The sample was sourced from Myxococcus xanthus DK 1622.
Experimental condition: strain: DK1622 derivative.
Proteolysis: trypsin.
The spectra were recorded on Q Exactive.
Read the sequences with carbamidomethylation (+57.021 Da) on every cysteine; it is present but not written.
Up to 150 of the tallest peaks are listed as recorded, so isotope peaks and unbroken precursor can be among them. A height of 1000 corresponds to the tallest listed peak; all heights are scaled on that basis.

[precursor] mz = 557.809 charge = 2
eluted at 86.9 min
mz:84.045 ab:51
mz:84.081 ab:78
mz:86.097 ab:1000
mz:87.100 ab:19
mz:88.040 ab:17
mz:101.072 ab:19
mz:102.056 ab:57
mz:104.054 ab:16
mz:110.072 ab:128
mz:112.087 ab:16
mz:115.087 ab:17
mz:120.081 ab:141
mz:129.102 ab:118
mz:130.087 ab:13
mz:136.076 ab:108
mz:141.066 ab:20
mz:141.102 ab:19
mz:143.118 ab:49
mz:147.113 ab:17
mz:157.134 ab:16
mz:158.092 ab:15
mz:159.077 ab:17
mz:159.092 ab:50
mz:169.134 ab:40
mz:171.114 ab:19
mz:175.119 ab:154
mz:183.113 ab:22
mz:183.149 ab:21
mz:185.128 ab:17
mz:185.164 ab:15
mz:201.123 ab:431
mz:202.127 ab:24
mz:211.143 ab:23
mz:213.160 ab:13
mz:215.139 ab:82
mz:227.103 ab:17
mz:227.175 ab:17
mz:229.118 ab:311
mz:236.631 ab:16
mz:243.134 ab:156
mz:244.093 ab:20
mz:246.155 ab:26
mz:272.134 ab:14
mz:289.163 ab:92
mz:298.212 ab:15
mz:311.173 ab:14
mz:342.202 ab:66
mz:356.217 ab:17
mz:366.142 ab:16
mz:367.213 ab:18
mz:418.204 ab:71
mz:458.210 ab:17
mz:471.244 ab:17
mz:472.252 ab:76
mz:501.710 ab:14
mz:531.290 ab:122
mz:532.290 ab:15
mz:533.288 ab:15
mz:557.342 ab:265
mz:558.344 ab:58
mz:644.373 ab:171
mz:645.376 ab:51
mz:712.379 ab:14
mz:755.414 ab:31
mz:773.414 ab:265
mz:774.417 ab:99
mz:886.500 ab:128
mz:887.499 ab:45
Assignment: LVEELQVER
Confidence: near certain, 99%
Alternatives: -
Modified residues: none
Elemental formula: C48H83N13O17
Share of listed intensity explained: 62%
Backbone bonds with an ion: 5 of 8
Protein match: Non-ribosomal peptide synthetase/polyketide synthase (MXAN_3779, Q1D5W2)
Location: 11157-11165
Species: Myxococcus xanthus
Neutral mass: 1113.603 Da
Assigned peaks:
84.045	imm. E-H2O
86.097	imm. L/I
87.100	imm. L/I+i
101.072	imm. Q
102.056	imm. E
112.087	imm. R-NH3
158.092	y1-NH3
175.119	y1
185.164	a2
201.123	internal-VE-CO
202.127	internal-VE-CO+i
213.160	b2
215.139	internal-EL-CO
229.118	internal-VE
243.134	internal-EL
342.202	b3
471.244	b4
531.290	y4
532.290	y4+i
644.373	y5
645.376	y5+i
773.414	y6
774.417	y6+i